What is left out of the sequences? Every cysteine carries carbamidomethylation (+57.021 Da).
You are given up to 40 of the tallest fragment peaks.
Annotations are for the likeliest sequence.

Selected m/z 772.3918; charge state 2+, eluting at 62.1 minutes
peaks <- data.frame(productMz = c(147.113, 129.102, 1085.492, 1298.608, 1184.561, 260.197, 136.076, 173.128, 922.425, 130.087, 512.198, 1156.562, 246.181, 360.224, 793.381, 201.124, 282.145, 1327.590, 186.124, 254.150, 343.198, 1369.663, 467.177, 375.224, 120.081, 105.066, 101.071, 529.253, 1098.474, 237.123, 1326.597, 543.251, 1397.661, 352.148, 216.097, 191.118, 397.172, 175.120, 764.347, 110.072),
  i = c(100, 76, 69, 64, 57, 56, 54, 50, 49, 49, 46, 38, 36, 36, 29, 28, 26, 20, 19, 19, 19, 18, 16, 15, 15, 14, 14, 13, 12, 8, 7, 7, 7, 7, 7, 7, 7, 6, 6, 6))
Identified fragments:
mz,ion
147.113,y1 +K
246.181,y2 +V
360.224,y3 +N
201.124,b2 +TV
793.381,b7
922.425,b8 +E
1085.492,b9 +Y
543.251,b9++
1184.561,b10 +V
1298.608,b11 +N
1397.661,b12 +V
129.102,y1-H2O
130.087,y1-NH3
343.198,y3-NH3
254.150,b3-H2O
173.128,a2
1156.562,a10
136.076,Imm-Y
Best hit: TVASRYDEYVNVK [99%]
Molecular formula: C68H106N18O23 | Theoretical neutral mass: 1542.7678 Da | Explained intensity: 70% | Bond coverage: 7 of 12 | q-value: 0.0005 | Protein match: Programmed cell death 6-interacting protein (PDCD6IP, Q8WUM4) | Protein positions: 286-298 | Species: Homo sapiens | Measured neutral mass: 1542.769 Da | Order not shown by the fragments: T1-V2, A3-D7

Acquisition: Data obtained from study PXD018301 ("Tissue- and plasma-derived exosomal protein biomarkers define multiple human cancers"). Species in the dataset: Homo sapiens and Mus musculus. The sample: material: exosomes from cell culture supernatant; extract: sequential ultracentrifugation, tryptic digest. Proteolytic enzyme: trypsin. The spectra were recorded with HCD fragmentation.